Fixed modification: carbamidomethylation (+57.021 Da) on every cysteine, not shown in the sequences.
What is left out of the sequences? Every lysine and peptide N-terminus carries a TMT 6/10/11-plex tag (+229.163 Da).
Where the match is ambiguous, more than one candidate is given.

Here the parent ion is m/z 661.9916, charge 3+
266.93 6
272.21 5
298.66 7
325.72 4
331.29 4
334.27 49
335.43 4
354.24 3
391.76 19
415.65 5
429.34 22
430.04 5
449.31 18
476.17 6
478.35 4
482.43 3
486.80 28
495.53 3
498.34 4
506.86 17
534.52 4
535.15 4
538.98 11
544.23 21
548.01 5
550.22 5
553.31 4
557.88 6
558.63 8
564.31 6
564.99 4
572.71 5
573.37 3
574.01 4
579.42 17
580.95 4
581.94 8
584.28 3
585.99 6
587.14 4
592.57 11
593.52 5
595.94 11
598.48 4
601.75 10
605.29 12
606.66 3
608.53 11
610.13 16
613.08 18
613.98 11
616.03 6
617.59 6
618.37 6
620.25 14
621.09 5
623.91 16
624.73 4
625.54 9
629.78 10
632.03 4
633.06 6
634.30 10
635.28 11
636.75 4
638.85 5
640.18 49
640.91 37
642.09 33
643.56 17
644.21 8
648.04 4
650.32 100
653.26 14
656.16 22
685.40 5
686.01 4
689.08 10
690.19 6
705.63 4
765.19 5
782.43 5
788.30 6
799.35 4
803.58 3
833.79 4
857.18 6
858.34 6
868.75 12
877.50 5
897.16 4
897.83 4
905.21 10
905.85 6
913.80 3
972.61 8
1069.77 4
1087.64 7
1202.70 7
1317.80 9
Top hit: RLENDDDDDAPARPR - 0.90
Calculated mass: 1982.9609 Da | Precursor neutral mass: 1982.953 Da
Ions assigned: 272.21 = y2; 334.27 = y6²⁺; 391.76 = y7²⁺; 429.34 = b5²⁺; 449.31 = y8²⁺; 486.80 = b6²⁺; 506.86 = y9²⁺; 544.23 = b7²⁺; 564.31 = y10²⁺; 579.42 = y5-NH3; 601.75 = b8²⁺; 650.32 = b9-H2O²⁺ or y6-NH3; 656.16 = precursor-H2O³⁺; 782.43 = y7; 972.61 = b6; 1087.64 = b7; 1317.80 = b9

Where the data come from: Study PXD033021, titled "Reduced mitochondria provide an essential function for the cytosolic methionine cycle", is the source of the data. Sample organism: Paratrimastix pyriformis. Recorded for this sample: material: cells; tmt channels: differential centrifugation subcellular fractions (LOPIT). Digestion was done with trypsin. Spectra from Orbitrap Fusion, fragmentation method CID. Expect fragment mass errors of up to 0.5 m/z.